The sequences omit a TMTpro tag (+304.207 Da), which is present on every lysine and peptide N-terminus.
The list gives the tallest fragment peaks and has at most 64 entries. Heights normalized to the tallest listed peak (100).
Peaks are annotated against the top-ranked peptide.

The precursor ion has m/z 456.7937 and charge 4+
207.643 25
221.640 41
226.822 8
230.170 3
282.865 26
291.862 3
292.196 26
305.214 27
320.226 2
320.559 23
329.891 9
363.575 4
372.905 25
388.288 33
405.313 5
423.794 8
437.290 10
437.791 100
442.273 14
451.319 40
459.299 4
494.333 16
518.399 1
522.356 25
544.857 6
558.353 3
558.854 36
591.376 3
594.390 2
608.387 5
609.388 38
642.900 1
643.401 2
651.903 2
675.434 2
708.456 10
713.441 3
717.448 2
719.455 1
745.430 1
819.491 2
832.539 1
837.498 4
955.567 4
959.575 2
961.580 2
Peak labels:
451.319 y1
522.356 y2
609.388 y3
708.456 y4
837.498 y5
442.273 b1
221.640 b1²⁺
437.791 b2²⁺
292.196 b2³⁺
494.333 b3²⁺
329.891 b3³⁺
558.854 b4²⁺
372.905 b4³⁺
608.387 b5²⁺
651.903 b6²⁺
591.376 y3-H2O
819.491 y5-H2O
642.900 b6-H2O²⁺
675.434 int(KIE)
305.214 tag ion
643.401 b6-H2O²⁺ 13C
Best candidate: HKIEVSAK (prob. 99%)
PTMs: only the fixed ones
Calculated mass: 1823.1451 Da
Error: +0.4 ppm
Intensity explained: 70%
Protein match: Type II secretion system protein GspN (Bd1583, Q6MMP3)

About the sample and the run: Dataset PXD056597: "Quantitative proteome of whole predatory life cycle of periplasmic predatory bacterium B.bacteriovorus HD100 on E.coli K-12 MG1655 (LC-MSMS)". The material is from Bdellovibrio bacteriovorus HD100. Recorded for this sample: strain: HD100 and K-12 MG1655; material: cell pellet; genotype: wild type; medium: Ca/HEPES buffer. The proteins had been digested by trypsin. Run on Orbitrap Fusion Lumos.